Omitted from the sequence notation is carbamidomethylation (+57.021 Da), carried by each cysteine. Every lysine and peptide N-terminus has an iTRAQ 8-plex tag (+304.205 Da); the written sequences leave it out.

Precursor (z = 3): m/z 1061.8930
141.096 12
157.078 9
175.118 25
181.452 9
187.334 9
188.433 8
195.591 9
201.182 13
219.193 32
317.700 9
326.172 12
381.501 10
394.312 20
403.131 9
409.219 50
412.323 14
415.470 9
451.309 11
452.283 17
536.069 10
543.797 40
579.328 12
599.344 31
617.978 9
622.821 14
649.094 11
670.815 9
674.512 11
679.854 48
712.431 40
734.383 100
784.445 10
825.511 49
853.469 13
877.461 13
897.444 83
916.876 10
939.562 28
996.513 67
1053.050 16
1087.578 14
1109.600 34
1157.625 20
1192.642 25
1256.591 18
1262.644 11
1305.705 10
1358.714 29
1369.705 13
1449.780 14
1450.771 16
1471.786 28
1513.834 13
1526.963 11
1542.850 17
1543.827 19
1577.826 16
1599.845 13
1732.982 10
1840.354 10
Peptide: FFLINM[Oxidation]ASGGLAGAGSLM[Oxidation]IVYPLDYAR
Confidence: 99%
Elemental formula: C139[13C]7H227N34[15N]O40S2; Monoisotopic mass: 3182.6451 Da; Precursor mass error: +3.8 ppm; Bond coverage: 17 of 26; Measured neutral mass: 3182.657 Da; Order not shown by the fragments: M6-A7, S8-G10, A14-S16, L17-M18, P22-D24, Y25-A26
Interpreted peaks: y1 (175.118); internal PLD (326.172); y3 (409.219); b1 (452.283); b2 (599.344); b3 (712.431); y6 (734.383); b4 (825.511); y7 (897.444); b5 (939.562); y8 (996.513); y9 (1109.600); b7 (1157.625); b10 (1358.714); y11 (1369.705); b11 (1471.786); b12 (1542.850); y15-CH4SO (1577.826); b13 (1599.845)

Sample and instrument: Sampled organism(s): Phaeodactylum tricornutum. Trypsin digestion, iTRAQ 8-plex labelling, fractionation, IMAC phosphopeptide enrichment for phospho runs, LC-MS/MS on LTQ Orbitrap Velos or Velos Pro. Sample conditions: material: cells. Protein cleavage by trypsin. Instrument used: LTQ Orbitrap Velos.